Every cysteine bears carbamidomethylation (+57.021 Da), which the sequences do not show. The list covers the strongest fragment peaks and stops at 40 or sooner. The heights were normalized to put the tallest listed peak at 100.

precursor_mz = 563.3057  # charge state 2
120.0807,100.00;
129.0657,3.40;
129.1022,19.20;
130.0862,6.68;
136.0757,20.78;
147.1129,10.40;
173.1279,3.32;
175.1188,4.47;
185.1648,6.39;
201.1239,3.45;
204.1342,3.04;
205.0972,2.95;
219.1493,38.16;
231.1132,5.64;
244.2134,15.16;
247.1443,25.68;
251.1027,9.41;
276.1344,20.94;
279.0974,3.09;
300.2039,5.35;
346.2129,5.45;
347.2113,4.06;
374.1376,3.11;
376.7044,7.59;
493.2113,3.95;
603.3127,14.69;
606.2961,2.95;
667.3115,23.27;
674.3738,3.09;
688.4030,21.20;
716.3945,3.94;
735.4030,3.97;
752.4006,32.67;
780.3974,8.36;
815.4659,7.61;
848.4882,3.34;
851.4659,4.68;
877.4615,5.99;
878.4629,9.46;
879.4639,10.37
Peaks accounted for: 147.1129 (y1 +K), 667.3115 (y5), 780.3974 (y6 +L), 879.4639 (y7 +V), 247.1443 (b2 +FV), 346.2129 (b3 +V), 129.1022 (y1-H2O), 130.0862 (y1-NH3), 603.3127 (y5-CH4SO), 716.3945 (y6-CH4SO), 815.4659 (y7-CH4SO), 219.1493 (a2), 374.1376 (internal PEM[+15.9949]), 120.0807 (immonium F)
Candidates:
1. FVVLPEM[+15.9949]FK (prob. 0.99)
Modified residues: oxidation on M7; Molecular formula: C55H84N10O13S; Theoretical neutral mass: 1124.5940 Da; Precursor mass error: +2.5 ppm; Intensity explained: 57%; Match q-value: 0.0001; Species: Entamoeba histolytica; Stretches of unproven order: F1-V2, P5-F8

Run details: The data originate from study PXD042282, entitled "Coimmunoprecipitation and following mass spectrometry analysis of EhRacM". Sample species: Entamoeba histolytica HM-1:IMSS. Recorded for this sample: strain: HM-1:IMSS; material: trophozoites; genotype: HA-EhRacM overexpression; treatment: DSP crosslinking; medium: BIS medium; extract: anti-HA co-immunoprecipitation eluate. Protein cleavage by trypsin. Acquisition was done on Orbitrap Fusion Lumos.